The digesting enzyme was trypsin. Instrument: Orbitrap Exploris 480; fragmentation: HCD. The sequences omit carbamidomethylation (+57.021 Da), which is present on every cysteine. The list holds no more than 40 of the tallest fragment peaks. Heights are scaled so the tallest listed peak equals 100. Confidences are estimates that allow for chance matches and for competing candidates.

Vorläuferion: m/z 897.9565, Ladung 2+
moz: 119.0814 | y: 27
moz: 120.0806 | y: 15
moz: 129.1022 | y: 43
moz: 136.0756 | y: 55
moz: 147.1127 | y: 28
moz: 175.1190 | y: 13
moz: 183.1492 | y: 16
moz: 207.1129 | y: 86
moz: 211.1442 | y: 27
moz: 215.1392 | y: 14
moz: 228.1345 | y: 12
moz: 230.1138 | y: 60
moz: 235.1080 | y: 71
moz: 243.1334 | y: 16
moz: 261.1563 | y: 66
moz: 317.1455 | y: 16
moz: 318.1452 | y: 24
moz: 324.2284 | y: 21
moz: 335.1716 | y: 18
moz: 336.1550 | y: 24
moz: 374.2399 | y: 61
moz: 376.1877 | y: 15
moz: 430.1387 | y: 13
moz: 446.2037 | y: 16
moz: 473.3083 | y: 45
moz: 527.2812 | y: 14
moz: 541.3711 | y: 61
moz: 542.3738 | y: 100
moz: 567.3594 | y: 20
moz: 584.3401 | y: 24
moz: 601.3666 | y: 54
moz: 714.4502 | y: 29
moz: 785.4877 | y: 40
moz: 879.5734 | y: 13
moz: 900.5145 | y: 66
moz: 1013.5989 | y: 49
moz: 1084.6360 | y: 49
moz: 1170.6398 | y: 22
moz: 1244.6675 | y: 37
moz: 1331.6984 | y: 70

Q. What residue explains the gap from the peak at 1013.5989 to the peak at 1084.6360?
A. That is a gap of 71.0371, so it matches alanine (A) (residue mass 71.0371).

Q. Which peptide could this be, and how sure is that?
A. AYTQSCALDAIQVLNK
Confidence: secure, 99%

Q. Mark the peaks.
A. 207.1129 is a2; 235.1080 is b2; 1331.6984 is y12; 261.1563 is y2; 900.5145 is y8; 374.2399 is y3; 230.1138 is int TQ; 136.0756 is imm. Y; 601.3666 is y5; 1084.6360 is y10; 1013.5989 is y9; 473.3083 is y4; 129.1022 is y1-H2O; 785.4877 is y7; 1244.6675 is y11; 714.4502 is y6; 147.1127 is y1; 336.1550 is b3; 584.3401 is y5-NH3; 318.1452 is b3-H2O; 446.2037 is b4-H2O; 317.1455 is int TQS; 228.1345 is int QV

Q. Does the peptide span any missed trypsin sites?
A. Missed cleavages: none.

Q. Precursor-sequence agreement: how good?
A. Against the calculated m/z of 897.9564, the error is +0.1 ppm.